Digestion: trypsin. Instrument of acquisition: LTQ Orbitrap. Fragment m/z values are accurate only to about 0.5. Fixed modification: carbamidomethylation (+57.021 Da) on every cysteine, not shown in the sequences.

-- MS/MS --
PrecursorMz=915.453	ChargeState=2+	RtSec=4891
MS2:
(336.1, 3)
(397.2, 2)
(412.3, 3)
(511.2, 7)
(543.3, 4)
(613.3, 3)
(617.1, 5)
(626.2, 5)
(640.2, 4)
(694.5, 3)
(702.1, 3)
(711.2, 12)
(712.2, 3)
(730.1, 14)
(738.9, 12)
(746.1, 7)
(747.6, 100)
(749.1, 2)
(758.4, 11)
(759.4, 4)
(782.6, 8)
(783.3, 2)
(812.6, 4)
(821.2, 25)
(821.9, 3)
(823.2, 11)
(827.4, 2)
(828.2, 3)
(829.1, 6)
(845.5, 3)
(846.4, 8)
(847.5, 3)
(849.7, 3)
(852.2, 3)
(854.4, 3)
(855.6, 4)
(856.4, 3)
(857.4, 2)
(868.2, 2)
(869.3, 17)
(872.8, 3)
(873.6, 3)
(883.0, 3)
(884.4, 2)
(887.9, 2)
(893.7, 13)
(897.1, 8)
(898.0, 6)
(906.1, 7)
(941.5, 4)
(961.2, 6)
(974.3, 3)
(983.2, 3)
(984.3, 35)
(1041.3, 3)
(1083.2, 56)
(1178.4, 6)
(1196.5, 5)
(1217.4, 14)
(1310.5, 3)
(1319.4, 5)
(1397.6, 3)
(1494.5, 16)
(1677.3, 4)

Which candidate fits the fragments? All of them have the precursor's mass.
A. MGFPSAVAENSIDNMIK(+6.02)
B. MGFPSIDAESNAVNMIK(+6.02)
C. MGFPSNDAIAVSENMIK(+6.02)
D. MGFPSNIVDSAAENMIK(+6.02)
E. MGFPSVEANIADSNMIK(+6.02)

Answer: D
The b and y ion matches total 13 for A, 11 for B, 15 for C, 20 for D and 12 for E.

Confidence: high, 99%
Ions assigned: 397.2 = y3 | 511.2 = y4 | 640.2 = y5 | 711.2 = y6 | 782.6 = y7 | 869.3 = y8 | 984.3 = y9 | 1083.2 = y10 | 1196.5 = y11 | 1310.5 = y12 | 1397.6 = y13 | 1494.5 = y14 | 747.6 = y14++ | 821.2 = y15++ | 336.1 = b3 | 846.4 = b8 | 961.2 = b9 | 1319.4 = b13 | 852.2 = y8-NH3 | 1178.4 = y11-H2O | 738.9 = y14-H2O++ | 617.1 = b6-NH3 | 730.1 = b7-NH3 | 828.2 = b8-H2O | 829.1 = b8-NH3 | 712.2 = y6 iso1 | 847.5 = b8 iso1